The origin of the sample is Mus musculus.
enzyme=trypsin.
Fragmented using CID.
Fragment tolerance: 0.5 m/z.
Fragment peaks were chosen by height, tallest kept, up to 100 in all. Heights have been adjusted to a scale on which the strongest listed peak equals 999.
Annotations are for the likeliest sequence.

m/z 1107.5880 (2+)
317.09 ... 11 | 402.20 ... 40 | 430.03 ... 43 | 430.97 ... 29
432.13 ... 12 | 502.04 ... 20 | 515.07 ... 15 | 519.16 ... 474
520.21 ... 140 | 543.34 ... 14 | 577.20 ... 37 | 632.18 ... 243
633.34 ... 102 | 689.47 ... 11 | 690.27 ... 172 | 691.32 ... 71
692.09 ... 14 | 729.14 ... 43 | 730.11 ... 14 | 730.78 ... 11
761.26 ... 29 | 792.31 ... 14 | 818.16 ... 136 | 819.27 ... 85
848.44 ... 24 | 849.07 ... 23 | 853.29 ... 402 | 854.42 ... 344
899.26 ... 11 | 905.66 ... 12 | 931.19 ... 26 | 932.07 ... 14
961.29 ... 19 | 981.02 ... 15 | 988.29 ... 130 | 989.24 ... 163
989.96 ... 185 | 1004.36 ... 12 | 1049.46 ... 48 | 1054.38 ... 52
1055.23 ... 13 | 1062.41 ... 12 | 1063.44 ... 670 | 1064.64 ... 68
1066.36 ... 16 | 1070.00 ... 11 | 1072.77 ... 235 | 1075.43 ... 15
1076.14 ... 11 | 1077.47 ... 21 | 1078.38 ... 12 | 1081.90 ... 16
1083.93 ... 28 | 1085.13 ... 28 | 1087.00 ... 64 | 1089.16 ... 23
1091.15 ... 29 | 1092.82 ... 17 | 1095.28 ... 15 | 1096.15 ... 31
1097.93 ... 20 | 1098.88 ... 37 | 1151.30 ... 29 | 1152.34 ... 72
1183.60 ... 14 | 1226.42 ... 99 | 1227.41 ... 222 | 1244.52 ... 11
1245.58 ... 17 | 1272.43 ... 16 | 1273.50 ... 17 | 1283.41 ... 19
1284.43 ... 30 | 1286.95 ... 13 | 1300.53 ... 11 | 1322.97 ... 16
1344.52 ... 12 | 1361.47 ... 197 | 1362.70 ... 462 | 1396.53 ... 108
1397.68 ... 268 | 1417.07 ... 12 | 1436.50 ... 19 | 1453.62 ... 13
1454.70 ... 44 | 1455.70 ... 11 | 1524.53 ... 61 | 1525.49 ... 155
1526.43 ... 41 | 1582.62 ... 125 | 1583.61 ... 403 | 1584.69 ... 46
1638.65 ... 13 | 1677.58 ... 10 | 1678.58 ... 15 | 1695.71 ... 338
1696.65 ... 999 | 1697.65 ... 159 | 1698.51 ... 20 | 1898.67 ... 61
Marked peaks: 519.16 y5 | 632.18 y6 +L | 761.26 y7 +E | 818.16 y8 +G | 931.19 y9 +L | 988.29 y10 +G | 1151.30 y11 +Y | 1361.47 y13 +PL | 1524.53 y14 +Y | 577.20 b3 +(tmt)-SPY | 690.27 b4 +L | 853.29 b5 +Y | 1063.44 b7 +PL | 1226.42 b8 +Y | 1396.53 b10 +GL | 1453.62 b11 +G | 1582.62 b12 +E | 1695.71 b13 +L | 502.04 y5-17 | 520.21 y5 isotope | 633.34 y6 isotope | 691.32 b4 isotope | 819.27 y8 isotope | 932.07 y9 isotope | 1064.64 b7 isotope
Putative peptide: (tmt)-SPYLYPLYGLGELPQGFA, probability 99%
Molecular formula: C105[13C]4H157N20[15N]O28
Theoretical neutral mass: 2213.1611 Da
Cleavages seen: 10 of 17
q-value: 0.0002
Measured neutral mass: 2213.161 Da
Stretches of unproven order: S1-Y3, P6-L7, P14-A18